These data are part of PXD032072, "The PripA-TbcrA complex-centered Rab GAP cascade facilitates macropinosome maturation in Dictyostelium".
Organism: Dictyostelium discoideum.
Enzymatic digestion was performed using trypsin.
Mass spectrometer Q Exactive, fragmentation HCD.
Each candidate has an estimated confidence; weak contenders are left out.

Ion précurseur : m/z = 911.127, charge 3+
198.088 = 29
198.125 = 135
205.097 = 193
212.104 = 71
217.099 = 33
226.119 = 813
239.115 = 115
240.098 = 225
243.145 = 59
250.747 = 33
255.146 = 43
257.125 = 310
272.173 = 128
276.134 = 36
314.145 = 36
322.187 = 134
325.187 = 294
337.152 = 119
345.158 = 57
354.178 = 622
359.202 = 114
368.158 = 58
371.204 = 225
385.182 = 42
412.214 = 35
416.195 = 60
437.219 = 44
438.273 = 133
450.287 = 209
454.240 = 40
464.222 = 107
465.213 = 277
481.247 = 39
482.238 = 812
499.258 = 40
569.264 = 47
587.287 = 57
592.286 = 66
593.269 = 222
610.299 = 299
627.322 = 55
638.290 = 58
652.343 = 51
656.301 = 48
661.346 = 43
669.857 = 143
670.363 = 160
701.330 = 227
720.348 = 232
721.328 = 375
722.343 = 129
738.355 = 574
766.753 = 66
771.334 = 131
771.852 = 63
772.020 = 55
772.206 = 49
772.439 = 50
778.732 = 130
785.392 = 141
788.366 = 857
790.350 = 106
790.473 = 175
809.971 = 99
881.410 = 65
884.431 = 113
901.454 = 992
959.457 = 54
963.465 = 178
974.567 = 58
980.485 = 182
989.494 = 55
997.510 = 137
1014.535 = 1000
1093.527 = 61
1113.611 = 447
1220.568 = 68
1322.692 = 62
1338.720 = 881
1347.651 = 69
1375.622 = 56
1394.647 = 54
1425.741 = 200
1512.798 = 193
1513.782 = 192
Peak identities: {"272.17": "y2", "359.20": "y3", "587.29": "y5", "701.33": "y6", "788.37": "y7", "901.45": "y8", "1014.54": "y9", "1113.61": "y10", "1338.72": "y12", "669.86": "y12²⁺", "1425.74": "y13", "1512.80": "y14", "997.51": "y18²⁺", "257.13": "b2", "354.18": "b3", "482.24": "b4", "610.30": "b5", "738.36": "b6", "963.47": "b8", "255.15": "y2-NH3", "771.33": "y7-NH3", "884.43": "y8-NH3", "499.26": "y9-NH3²⁺", "661.35": "y12-NH3²⁺", "239.12": "b2-H2O", "240.10": "b2-NH3", "337.15": "b3-NH3", "464.22": "b4-H2O", "465.21": "b4-NH3", "592.29": "b5-H2O", "593.27": "b5-NH3", "720.35": "b6-H2O", "721.33": "b6-NH3", "1375.62": "b12-H2O", "454.24": "a4", "198.13": "int(QP-CO)", "226.12": "int(QP)", "325.19": "int(PQV)", "385.18": "int(QQQ)", "438.27": "int(PQVI)", "656.30": "int(PQQQSS)", "670.36": "y12²⁺ M+1"}
Candidate peptides:
#1 QQPQQQPQQQSSPQVIISNNNSPR 99%
Elemental formula: C112H183N39O41 | Matched intensity: 77% | Cleavages seen: 17 of 23 | From protein: PH domain-containing protein DDB_G0275795 (DDB_G0275795, Q1ZXL0) | Position in protein: 436-459 | Species: Dictyostelium discoideum | Peptide ends: one end was not made by the enzyme | Residues the ladder does not order: P7-Q8, P13-Q14, P23-R24